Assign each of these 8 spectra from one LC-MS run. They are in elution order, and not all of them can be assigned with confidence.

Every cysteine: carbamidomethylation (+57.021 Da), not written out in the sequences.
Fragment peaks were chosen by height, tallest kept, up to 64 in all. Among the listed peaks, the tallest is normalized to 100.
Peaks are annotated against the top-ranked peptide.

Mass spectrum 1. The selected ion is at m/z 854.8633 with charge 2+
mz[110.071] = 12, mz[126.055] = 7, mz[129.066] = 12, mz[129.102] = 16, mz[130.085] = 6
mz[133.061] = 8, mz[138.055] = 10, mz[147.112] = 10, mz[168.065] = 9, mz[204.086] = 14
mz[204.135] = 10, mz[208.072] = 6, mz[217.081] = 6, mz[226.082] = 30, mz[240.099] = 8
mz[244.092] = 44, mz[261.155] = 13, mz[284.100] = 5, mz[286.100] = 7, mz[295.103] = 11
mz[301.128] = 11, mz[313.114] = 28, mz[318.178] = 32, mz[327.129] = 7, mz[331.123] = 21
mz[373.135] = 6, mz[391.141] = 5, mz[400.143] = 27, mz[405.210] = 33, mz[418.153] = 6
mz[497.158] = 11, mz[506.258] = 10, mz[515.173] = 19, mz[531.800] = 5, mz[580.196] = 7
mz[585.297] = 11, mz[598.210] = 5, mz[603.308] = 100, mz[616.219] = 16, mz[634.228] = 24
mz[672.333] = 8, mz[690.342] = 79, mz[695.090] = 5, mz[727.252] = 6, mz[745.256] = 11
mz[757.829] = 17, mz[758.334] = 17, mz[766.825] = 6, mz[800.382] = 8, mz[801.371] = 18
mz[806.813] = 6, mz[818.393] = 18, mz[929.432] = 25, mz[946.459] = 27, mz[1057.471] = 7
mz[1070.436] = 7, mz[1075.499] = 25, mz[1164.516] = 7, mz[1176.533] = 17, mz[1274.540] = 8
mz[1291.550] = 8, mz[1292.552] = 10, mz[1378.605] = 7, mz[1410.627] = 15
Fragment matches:
| m/z | ion |
|---|---|
| 147.112 | y1 +K |
| 204.135 | y2 +G |
| 261.155 | y3 +G |
| 318.178 | y4 +G |
| 405.210 | y5 +S |
| 506.258 | y6 +T |
| 603.308 | y7 +P |
| 690.342 | y8 +S |
| 818.393 | y9 +Q |
| 946.459 | y10 +Q |
| 1075.499 | y11 +E |
| 1176.533 | y12 +T |
| 1378.605 | y14 +SD |
| 244.092 | b2 +[Formyl]-SQ |
| 331.123 | b3 +S |
| 418.153 | b4 +S |
| 634.228 | b6 +DT |
| 129.102 | y1-H2O |
| 130.085 | y1-NH3 |
| 585.297 | y7-H2O |
| 672.333 | y8-H2O |
| 800.382 | y9-H2O |
| 801.371 | y9-NH3 |
| 929.432 | y10-NH3 |
| 1057.471 | y11-H2O |
| 1274.540 | y13-NH3 |
| 226.082 | b2-H2O |
| 313.114 | b3-H2O |
| 400.143 | b4-H2O |
| 515.173 | b5-H2O |
| 616.219 | b6-H2O |
| 745.256 | b7-H2O |
| 217.081 | int. DT |
Interpretation: [Formyl]-SQSSDTEQQSPTSGGGK (90%)
Precursor mass error: -3.7 ppm
Explained intensity: 73%
Backbone bonds with an ion: 15 of 16
Observed mass: 1707.712 Da

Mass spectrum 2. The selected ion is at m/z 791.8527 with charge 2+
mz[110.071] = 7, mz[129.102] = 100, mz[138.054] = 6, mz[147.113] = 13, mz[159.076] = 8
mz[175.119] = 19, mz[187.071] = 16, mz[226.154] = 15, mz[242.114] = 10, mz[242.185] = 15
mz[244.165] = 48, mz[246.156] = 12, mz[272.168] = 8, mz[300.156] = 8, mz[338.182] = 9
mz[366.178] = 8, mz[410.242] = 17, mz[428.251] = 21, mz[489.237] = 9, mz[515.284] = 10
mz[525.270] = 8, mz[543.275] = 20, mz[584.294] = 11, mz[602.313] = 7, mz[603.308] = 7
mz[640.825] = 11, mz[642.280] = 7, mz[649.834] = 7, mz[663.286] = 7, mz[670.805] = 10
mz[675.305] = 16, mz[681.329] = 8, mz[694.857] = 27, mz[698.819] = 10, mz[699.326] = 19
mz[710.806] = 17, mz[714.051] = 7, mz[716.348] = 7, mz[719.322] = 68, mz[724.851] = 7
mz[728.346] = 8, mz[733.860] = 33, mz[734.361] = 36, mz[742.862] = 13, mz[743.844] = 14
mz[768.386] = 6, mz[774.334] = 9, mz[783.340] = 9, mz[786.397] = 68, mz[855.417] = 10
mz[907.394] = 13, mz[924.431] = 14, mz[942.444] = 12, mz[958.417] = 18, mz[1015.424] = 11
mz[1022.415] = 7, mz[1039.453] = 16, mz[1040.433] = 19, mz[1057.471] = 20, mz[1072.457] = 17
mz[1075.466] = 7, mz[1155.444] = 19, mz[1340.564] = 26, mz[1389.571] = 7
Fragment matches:
| m/z | ion |
|---|---|
| 147.113 | y1 +K |
| 244.165 | y2 +P |
| 515.284 | y5 +SPS |
| 602.313 | y6 +S |
| 786.397 | y8 +PS |
| 1040.433 | y10 +SS[Phospho] |
| 642.280 | y12++ +KD |
| 698.819 | y13++ +I |
| 187.071 | b2 +GE |
| 300.156 | b3 +I |
| 428.251 | b4 +K |
| 543.275 | b5 +D |
| 1155.444 | b11 |
| 129.102 | y1-H2O |
| 226.154 | y2-H2O |
| 584.294 | y6-H2O |
| 768.386 | y8-H2O |
| 855.417 | y9-H3PO4 |
| 942.444 | y10-H3PO4 |
| 1022.415 | y10-H2O |
| 649.834 | y13-H3PO4++ |
| 410.242 | b4-H2O |
| 525.270 | b5-H2O |
| 699.326 | b7-H3PO4 |
| 1057.471 | b11-H3PO4 |
| 159.076 | a2 |
| 742.862 | parent-H3PO4++ |
| 783.340 | parent-NH3++ |
Interpretation: GEIKDSS[Phospho]PSSSPSPK (95%)
Precursor mass error: -0.9 ppm
Explained intensity: 50%
Backbone bonds with an ion: 10 of 14
Observed mass: 1581.691 Da

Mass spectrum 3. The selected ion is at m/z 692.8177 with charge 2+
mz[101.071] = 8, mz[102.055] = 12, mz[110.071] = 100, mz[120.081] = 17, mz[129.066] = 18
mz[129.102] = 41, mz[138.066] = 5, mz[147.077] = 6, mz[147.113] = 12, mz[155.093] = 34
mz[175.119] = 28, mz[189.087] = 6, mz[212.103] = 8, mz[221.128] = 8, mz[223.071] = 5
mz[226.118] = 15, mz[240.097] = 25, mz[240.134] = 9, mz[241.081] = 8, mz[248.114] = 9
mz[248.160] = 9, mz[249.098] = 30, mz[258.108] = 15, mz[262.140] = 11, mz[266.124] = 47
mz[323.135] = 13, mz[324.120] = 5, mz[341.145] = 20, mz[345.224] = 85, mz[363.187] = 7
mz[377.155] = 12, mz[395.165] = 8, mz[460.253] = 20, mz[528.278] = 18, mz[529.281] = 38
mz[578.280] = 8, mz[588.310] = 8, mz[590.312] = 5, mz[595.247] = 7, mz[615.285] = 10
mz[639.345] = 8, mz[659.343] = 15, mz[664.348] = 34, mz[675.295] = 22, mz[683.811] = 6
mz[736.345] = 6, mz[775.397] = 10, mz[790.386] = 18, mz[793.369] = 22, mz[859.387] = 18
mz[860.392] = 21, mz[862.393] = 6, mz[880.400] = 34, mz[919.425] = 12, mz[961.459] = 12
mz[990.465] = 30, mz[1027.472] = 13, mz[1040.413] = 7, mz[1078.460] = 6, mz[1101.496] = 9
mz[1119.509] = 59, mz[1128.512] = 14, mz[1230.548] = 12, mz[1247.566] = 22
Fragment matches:
| m/z | ion |
|---|---|
| 175.119 | y1 +R |
| 345.224 | y3 +AV |
| 460.253 | y4 +N[Deamidated] |
| 588.310 | y5 +Q |
| 659.343 | y6 +A |
| 790.386 | y7 +M |
| 919.425 | y8 +E |
| 990.465 | y9 +A |
| 1119.509 | y10 +E |
| 1247.566 | y11 +Q |
| 266.124 | b2 +HQ |
| 395.165 | b3 +E |
| 595.247 | b5 +AE |
| 1040.413 | b9 |
| 1101.496 | y10-H2O |
| 1230.548 | y11-NH3 |
| 615.285 | y11-H2O++ |
| 248.114 | b2-H2O |
| 249.098 | b2-NH3 |
| 377.155 | b3-H2O |
| 683.811 | parent-H2O++ |
| 240.097 | int. QE-H2O |
| 258.108 | int. QE |
| 101.071 | Imm-Q |
| 102.055 | Imm-E |
| 110.071 | Imm-H |
Interpretation: HQEAEMAQN[Deamidated]AVR (99%)
Precursor mass error: +0.5 ppm
Explained intensity: 53%
Backbone bonds with an ion: 10 of 11
Observed mass: 1383.621 Da

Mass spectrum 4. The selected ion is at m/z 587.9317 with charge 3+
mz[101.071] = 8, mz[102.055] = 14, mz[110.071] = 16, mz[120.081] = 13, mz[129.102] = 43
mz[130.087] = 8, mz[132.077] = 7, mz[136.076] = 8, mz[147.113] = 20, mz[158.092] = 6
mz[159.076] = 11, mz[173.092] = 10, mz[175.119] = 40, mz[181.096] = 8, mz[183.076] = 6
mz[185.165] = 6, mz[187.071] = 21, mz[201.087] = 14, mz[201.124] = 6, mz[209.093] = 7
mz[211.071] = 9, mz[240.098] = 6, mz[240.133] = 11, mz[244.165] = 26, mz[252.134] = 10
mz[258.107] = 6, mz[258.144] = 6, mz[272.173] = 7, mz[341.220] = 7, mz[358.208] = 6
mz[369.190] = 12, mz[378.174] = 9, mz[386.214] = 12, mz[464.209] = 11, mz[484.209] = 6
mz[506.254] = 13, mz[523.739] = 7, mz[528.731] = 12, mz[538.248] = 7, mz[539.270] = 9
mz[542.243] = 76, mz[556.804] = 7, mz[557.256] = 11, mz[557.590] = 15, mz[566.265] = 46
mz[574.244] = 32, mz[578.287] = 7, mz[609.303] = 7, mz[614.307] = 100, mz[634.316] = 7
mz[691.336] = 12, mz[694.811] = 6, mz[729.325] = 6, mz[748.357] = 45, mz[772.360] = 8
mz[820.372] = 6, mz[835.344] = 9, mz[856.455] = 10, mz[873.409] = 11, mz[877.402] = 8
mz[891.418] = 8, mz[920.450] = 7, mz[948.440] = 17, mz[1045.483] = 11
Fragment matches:
| m/z | ion |
|---|---|
| 175.119 | y1 +R |
| 386.214 | y3 +PN |
| 614.307 | y5 +PM |
| 574.244 | b9++ |
| 158.092 | y1-NH3 |
| 369.190 | y3-NH3 |
| 566.265 | parent-CH4SO+++ |
| 102.055 | Imm-E |
Interpretation: M[Oxidation]REDRDVNDPMPNR selected as M+1 (70%)
Observed mass: 1760.773 Da (M+1 peak)

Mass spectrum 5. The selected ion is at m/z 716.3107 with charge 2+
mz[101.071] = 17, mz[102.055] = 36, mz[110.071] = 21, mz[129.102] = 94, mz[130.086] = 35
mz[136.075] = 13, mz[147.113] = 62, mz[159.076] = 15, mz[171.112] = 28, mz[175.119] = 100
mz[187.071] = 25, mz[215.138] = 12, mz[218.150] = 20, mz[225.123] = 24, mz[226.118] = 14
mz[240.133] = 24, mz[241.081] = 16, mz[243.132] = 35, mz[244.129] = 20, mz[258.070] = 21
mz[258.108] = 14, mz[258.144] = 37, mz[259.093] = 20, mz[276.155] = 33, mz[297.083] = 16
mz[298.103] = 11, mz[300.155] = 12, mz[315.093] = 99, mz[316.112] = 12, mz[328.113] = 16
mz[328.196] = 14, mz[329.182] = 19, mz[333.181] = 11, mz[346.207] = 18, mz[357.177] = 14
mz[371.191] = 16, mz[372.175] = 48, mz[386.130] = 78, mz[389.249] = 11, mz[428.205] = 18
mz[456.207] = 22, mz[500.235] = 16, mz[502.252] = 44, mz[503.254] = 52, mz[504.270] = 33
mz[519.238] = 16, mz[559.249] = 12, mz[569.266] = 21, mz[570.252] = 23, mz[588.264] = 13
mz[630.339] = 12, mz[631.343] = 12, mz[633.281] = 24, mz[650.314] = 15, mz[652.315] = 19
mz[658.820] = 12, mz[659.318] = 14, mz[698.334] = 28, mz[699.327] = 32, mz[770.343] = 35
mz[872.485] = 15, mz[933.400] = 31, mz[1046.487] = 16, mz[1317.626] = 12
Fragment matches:
| m/z | ion |
|---|---|
| 147.113 | y1 +K |
| 276.155 | y2 +E |
| 519.238 | y4 +NE |
| 633.281 | y5 +N |
| 770.343 | y6 +H |
| 933.400 | y7 +Y |
| 1046.487 | y8 +L |
| 258.070 | b2 +[Formyl]-ND |
| 315.093 | b3 +G |
| 386.130 | b4 +A |
| 129.102 | y1-H2O |
| 130.086 | y1-NH3 |
| 258.144 | y2-H2O |
| 297.083 | b3-H2O |
| 357.177 | int. DGAL |
| 102.055 | Imm-E |
| 110.071 | Imm-H |
| 136.075 | Imm-Y |
Interpretation: [Formyl]-NDGALYHNNEEK (85%)
Precursor mass error: +0.4 ppm
Explained intensity: 41%
Backbone bonds with an ion: 9 of 11
Observed mass: 1430.607 Da

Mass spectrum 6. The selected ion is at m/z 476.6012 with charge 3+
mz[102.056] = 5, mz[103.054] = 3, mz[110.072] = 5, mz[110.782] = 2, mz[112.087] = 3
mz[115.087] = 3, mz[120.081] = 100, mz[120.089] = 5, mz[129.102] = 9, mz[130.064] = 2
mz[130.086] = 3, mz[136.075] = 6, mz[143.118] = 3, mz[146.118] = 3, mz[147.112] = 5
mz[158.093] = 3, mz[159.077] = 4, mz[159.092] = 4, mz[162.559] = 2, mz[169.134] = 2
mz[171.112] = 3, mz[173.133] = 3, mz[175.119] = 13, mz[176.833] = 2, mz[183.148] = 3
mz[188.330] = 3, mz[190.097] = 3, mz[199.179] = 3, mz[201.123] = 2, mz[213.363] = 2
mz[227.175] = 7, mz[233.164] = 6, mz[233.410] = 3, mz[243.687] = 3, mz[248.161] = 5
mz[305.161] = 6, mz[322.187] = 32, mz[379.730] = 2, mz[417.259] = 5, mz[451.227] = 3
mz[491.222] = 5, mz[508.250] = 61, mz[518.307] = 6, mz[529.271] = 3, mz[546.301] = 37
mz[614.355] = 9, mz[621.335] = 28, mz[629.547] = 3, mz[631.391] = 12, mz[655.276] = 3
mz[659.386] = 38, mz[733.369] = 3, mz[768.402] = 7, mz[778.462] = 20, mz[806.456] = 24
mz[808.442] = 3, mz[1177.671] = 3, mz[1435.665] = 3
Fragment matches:
| m/z | ion |
|---|---|
| 175.119 | y1 +R |
| 322.187 | y2 +F |
| 451.227 | y3 +E |
| 508.250 | y4 +G |
| 621.335 | y5 +L |
| 768.402 | y6 +F |
| 417.259 | b3 +RFL |
| 546.301 | b4 +E |
| 659.386 | b5 +L |
| 806.456 | b6 +F |
| 158.093 | y1-NH3 |
| 305.161 | y2-NH3 |
| 491.222 | y4-NH3 |
| 529.271 | b4-NH3 |
| 518.307 | a4 |
| 631.391 | a5 |
| 778.462 | a6 |
| 143.118 | int. LG-CO |
| 171.112 | int. LG |
| 102.056 | Imm-E |
| 112.087 | Imm-R-NH3 |
| 120.081 | Imm-F |
Interpretation: RFLELFLGEFR selected as M+1 (99%)
Explained intensity: 76%
Backbone bonds with an ion: 8 of 10
Observed mass: 1426.782 Da (M+1 peak)

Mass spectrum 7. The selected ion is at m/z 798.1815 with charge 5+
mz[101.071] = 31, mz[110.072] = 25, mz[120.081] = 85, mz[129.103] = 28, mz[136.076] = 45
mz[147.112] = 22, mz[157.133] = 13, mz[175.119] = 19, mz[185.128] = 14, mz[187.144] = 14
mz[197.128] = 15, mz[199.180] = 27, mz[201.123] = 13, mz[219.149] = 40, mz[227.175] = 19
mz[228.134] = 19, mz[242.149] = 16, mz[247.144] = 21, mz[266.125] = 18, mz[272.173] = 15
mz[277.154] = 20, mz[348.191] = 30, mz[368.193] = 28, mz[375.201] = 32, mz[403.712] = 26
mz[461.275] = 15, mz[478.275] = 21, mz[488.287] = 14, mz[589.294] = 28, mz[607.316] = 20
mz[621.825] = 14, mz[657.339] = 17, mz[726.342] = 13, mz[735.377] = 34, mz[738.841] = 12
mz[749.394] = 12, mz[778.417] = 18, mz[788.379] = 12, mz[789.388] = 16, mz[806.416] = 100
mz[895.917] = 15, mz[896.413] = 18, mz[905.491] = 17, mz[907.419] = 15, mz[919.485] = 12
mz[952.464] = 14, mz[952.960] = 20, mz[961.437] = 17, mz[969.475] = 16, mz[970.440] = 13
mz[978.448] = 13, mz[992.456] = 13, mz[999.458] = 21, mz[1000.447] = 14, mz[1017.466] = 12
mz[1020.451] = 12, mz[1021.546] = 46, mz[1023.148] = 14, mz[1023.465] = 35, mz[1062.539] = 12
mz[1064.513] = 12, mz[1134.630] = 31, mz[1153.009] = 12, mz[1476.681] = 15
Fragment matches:
| m/z | ion |
|---|---|
| 175.119 | y1 +R |
| 589.294 | y5 |
| 726.342 | y6 +H |
| 992.456 | y8 +HE |
| 1020.451 | y18++ |
| 1153.009 | y20++ +HQ |
| 999.458 | y26+++ |
| 1023.148 | y27+++ +A |
| 266.125 | b2 +HQ |
| 478.275 | b4 +VL |
| 607.316 | b5 +E |
| 735.377 | b6 +Q |
| 368.193 | b6++ |
| 806.416 | b7 +A |
| 403.712 | b7++ |
| 919.485 | b8 +L |
| 789.388 | b7-NH3 |
| 1021.546 | b18-H2O++ |
| 778.417 | a7 |
| 101.071 | Imm-Q |
| 110.072 | Imm-H |
| 136.076 | Imm-Y |
Interpretation: HQVLEQALADYAQTIHQLAASSQDM[Oxidation]IDHEHPESTR selected as M+1 (85%)
Explained intensity: 41%
Backbone bonds with an ion: 13 of 34
Observed mass: 3985.871 Da (M+1 peak)

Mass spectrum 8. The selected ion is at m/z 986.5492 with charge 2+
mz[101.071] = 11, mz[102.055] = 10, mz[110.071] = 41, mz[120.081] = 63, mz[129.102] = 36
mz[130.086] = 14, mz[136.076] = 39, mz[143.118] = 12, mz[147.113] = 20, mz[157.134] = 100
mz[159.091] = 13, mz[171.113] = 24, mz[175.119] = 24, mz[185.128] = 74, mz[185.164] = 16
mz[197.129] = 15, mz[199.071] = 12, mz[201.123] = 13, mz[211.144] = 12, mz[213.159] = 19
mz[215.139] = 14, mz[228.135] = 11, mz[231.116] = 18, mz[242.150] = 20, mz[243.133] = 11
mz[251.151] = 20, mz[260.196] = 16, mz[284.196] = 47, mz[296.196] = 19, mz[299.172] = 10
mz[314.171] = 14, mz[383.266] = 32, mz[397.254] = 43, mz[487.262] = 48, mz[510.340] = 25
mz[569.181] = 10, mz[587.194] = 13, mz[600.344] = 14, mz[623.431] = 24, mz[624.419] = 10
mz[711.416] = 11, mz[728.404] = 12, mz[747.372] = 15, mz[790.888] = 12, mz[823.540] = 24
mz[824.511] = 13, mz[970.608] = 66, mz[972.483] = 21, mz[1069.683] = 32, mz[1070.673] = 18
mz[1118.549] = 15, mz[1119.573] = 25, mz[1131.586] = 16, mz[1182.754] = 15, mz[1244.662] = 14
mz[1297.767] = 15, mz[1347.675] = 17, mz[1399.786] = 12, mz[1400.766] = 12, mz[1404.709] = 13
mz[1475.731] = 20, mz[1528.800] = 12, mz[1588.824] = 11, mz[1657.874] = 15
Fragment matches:
| m/z | ion |
|---|---|
| 147.113 | y1 +K |
| 260.196 | y2 +L |
| 397.254 | y3 +H |
| 510.340 | y4 +L |
| 623.431 | y5 +L |
| 823.540 | y7 +TV |
| 970.608 | y8 +F |
| 1069.683 | y9 +V |
| 1182.754 | y10 +L |
| 185.128 | b2 +AI |
| 314.171 | b3 +E |
| 129.102 | y1-H2O |
| 130.086 | y1-NH3 |
| 157.134 | a2 |
| 185.164 | int. LV-CO |
| 201.123 | int. TV |
| 213.159 | int. LV |
| 215.139 | int. IE-CO |
| 243.133 | int. IE |
| 251.151 | int. LH |
| 102.055 | Imm-E |
| 110.071 | Imm-H |
| 120.081 | Imm-F |
Interpretation: AIESGDTDLVFTVLLHLK selected as M+1 (99%)
Explained intensity: 50%
Backbone bonds with an ion: 11 of 17
Observed mass: 1971.084 Da (M+1 peak)

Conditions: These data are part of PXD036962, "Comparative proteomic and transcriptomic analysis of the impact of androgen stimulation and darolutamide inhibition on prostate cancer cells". Sampled organism(s): Homo sapiens. Sample details: strain: VCaP; material: prostate cancer cell line. Protease used: trypsin. Instrument: Q Exactive Plus (fragmentation by HCD).